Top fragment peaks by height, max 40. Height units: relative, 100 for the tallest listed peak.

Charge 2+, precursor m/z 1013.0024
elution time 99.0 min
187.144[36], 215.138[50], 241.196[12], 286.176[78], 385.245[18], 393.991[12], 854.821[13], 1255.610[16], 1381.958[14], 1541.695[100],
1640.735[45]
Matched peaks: 1255.610 (y11), 1541.695 (y15), 1640.735 (y16 +V), 215.138 (b2 +TI), 286.176 (b3 +A), 385.245 (b4 +V), 187.144 (a2)
Rank 1: TIAVVGGGDSAMEEATFLTR (highly likely, 90%)
PTMs: none
Chemical formula: C86H141N23O31S
Calculated mass: 2023.9885 Da
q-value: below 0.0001
Measured neutral mass: 2023.990 Da
Stretches of unproven order: T1-I2, G6-D9, S10-R20

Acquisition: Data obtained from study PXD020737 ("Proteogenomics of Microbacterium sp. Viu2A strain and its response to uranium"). This one is from Microbacterium sp. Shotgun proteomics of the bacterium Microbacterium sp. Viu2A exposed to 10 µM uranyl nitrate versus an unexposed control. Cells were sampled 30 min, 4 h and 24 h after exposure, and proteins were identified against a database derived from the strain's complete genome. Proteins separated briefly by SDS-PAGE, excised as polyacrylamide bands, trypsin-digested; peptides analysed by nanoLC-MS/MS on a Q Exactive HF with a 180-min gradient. Sample details: strain: Viu2A. Enzyme: trypsin. Mass spectrometer used: Q Exactive HF.